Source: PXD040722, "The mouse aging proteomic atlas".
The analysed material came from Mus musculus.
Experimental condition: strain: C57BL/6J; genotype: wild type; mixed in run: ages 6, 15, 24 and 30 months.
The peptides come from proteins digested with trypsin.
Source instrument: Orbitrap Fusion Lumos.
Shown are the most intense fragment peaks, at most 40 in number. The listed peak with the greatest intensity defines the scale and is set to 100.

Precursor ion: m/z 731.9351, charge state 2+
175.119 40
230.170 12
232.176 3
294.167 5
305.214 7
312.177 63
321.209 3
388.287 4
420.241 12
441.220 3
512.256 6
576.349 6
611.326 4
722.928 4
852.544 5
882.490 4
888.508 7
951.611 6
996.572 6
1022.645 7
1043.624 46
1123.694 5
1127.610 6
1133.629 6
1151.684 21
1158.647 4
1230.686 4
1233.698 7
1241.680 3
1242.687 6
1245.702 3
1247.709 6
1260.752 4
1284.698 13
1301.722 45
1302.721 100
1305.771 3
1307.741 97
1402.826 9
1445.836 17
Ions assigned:
- y1 +R, 175.12
- y2 +H, 312.18
- y3 +E, 441.22
- y4 +A, 512.26
- y5 +V, 611.33
- y6 +K[+304.2071], 1043.62
- b1 +[+304.2071]-D, 420.24
- b2 +K[+304.2071], 852.54
- b3 +V, 951.61
- b4 +A, 1022.65
- b5 +E, 1151.68
- b5++, 576.35
- y2-H2O, 294.17
- a5, 1123.69
- precursor-H2O++, 722.93
- intact tag, 305.21
Putative peptide: [+304.2071]-DK[+304.2071]VAEHR [99%]
Theoretical neutral mass: 1461.8549 Da; Mass error: +0.5 ppm; Explained intensity: 39%; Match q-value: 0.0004; Protein: Laminin subunit gamma-1 (Lamc1, F8VQJ3); Protein positions: 1038-1044; Species: Mus musculus; Measured neutral mass: 1461.856 Da